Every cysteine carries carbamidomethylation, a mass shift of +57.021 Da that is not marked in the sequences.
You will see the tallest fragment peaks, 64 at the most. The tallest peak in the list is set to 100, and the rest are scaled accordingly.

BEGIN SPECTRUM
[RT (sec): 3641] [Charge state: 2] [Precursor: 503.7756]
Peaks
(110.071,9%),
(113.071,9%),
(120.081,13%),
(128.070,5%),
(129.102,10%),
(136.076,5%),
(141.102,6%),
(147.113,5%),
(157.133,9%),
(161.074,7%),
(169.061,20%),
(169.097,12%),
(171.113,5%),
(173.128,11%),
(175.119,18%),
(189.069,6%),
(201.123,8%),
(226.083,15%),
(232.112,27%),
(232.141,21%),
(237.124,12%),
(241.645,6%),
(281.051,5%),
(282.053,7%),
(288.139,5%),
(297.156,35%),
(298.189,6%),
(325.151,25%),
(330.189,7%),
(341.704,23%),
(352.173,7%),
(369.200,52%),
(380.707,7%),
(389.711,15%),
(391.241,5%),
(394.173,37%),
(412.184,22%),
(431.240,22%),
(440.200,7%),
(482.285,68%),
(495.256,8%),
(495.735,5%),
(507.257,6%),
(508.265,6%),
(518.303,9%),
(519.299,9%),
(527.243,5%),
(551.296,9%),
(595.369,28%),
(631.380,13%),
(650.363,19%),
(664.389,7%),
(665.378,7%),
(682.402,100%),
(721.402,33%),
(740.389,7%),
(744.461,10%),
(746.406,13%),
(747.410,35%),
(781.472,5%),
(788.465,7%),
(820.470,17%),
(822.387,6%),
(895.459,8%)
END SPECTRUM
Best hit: AN[Ammonia-loss]GVSLLHGR (prob. 75%)
What each peak is: 110.071 is immonium H, 169.061 is b2, 173.128 is int(SL-CO), 175.119 is y1, 201.123 is int(SL), 226.083 is b3, 232.141 is y2, 297.156 is a4, 298.189 is y5++, 325.151 is b4, 341.704 is y6++, 352.173 is y3-NH3, 369.200 is y3, 391.241 is y7++, 394.173 is b5-H2O, 412.184 is b5, 482.285 is y4, 507.257 is b6-H2O, 595.369 is y5, 664.389 is y6-H2O, 665.378 is y6-NH3, 682.402 is y6, 781.472 is y7

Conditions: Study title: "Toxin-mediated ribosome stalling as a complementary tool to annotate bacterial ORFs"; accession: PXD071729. The sample derives from Mycobacterium tuberculosis H37Rv. The protein sample was treated with trypsin for digestion. MS/MS acquired on Orbitrap Eclipse.